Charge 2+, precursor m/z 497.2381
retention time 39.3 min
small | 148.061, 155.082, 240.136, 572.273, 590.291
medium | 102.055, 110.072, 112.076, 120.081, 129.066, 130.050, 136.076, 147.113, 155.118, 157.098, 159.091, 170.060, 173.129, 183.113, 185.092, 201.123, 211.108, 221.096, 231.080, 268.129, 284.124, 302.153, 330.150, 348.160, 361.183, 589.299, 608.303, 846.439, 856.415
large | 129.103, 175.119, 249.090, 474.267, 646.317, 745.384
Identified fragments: {"646.317": "y6", "745.384": "y7", "474.267": "y4", "175.119": "y1", "129.103": "int. VG-CO", "249.090": "b2", "589.299": "y5", "846.439": "y8", "221.096": "a2", "183.113": "int. TV-H2O", "157.098": "int. VG", "361.183": "y3", "173.129": "int. TV-CO", "348.160": "b3", "201.123": "int. TV", "185.092": "b2-CH4SO", "231.080": "b2-H2O", "330.150": "b3-H2O", "572.273": "y5-NH3"}
Suggested sequence: M(+15.99)TVGDLADR (confidence 99%)
Elemental formula: C39H68N12O16S; Monoisotopic mass: 992.4597 Da; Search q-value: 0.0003; Source protein: Helix-turn-helix transcriptional regulator (GXM18_18640, A0ABX6JGL8); Position in protein: 18-26; Species: Blautia producta; Observed mass: 992.462 Da; Order taken from the database: A7-D8

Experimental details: The sample comes from Blautia producta ATCC 27340 = DSM 2950. Recorded for this sample: strain: DSM 2950; genome: CP039126; material: cells; time: exponential phase; medium: YCFA; extract: low-molecular-weight fraction, basic depletion (ACN/TEAB). Digested with trypsin. Ions fragmented via HCD.